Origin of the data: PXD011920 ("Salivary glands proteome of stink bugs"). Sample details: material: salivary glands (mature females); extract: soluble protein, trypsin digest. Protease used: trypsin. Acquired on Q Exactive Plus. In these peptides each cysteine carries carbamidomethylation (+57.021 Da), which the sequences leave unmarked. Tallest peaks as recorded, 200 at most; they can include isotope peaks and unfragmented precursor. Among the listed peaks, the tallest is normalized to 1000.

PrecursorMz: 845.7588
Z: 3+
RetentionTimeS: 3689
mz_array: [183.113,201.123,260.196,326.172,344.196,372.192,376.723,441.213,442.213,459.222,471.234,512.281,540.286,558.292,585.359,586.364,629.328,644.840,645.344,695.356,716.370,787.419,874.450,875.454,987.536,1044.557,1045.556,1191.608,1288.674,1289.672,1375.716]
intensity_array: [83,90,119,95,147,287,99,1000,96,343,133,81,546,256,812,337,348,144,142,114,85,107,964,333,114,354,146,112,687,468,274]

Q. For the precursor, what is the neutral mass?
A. The calculation (m/z − 1.00728) × 3 returns 2534.255 Da.

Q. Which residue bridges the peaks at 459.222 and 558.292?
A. Spacing 99.070 -> valine (V), residue mass 99.068.

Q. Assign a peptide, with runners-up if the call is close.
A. (-17.03)-QFISVASSIDESPFGISSDPEVLK
Estimated confidence: 0.99

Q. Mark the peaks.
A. [(441.213, "b4-H2O"), (874.450, "y8"), (585.359, "y5"), (1288.674, "y12"), (540.286, "b5-H2O"), (1289.672, "y12 isotope"), (1044.557, "y10"), (629.328, "b6"), (459.222, "b4"), (586.364, "y5 isotope"), (875.454, "y8 isotope"), (372.192, "b3"), (1375.716, "y13"), (558.292, "b5"), (344.196, "a3"), (1045.556, "y10 isotope"), (644.840, "y12 2+"), (645.344, "y12 2+ isotope"), (260.196, "y2"), (987.536, "y9"), (787.419, "y7"), (442.213, "b4-H2O isotope"), (326.172, "int(PEV)"), (201.123, "int(IS)"), (183.113, "int(IS-H2O)")]

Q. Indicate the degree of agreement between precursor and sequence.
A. That is an error of +4.6 ppm, since the calculated m/z is 845.7549.

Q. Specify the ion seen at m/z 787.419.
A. You are looking at y7 at m/z 787.419, which corresponds to the last 7 residues (SDPEVLK), charge 1+.

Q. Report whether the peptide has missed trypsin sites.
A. It has none.